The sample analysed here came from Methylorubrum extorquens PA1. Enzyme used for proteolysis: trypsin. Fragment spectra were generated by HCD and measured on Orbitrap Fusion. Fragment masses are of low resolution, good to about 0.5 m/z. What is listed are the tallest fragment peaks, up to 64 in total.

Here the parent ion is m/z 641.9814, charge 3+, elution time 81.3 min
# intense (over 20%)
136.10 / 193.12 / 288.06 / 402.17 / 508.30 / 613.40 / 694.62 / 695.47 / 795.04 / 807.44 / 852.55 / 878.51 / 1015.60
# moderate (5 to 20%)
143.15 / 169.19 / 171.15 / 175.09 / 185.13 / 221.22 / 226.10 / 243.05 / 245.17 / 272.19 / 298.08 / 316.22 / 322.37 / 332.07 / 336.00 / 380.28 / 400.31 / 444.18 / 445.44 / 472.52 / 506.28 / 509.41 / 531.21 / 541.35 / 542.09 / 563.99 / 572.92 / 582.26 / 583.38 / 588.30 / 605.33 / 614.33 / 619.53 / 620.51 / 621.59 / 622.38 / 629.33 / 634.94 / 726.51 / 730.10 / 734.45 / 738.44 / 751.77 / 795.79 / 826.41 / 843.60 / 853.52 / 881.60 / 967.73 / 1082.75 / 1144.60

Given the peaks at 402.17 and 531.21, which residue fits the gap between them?
The gap comes to 129.04. The residue that fits is glutamate (E), residue mass 129.04.

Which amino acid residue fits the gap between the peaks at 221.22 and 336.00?
The difference is 114.78, which corresponds to aspartate (D), residue mass 115.03.

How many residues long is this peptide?
It has 17 residues.

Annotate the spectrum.
136.10: imm. Y, 175.09: y1, 193.12: a2, 221.22: b2, 336.00: b3, 402.17: y4, 508.30: y9++ or a5, 531.21: y5, 563.99: y10-H2O++, 572.92: y10++, 620.51: y11-H2O++, 629.33: y11++, 694.62: y6 or y12++, 751.77: y13++, 795.04: y14++, 807.44: y7, 843.60: y15-H2O++, 852.55: y15++, 878.51: y8, 1015.60: y9, 1144.60: y10

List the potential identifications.
GYDSLMLEHALYEGLGR, 99%

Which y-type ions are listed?
y1, y4, y5, y7, y8, y9, y10, y11, y13, y14 and y15.

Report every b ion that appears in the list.
b2 and b3.

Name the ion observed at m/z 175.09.
Ion y1 is the peak at m/z 175.09: the last residue (R), charge 1+.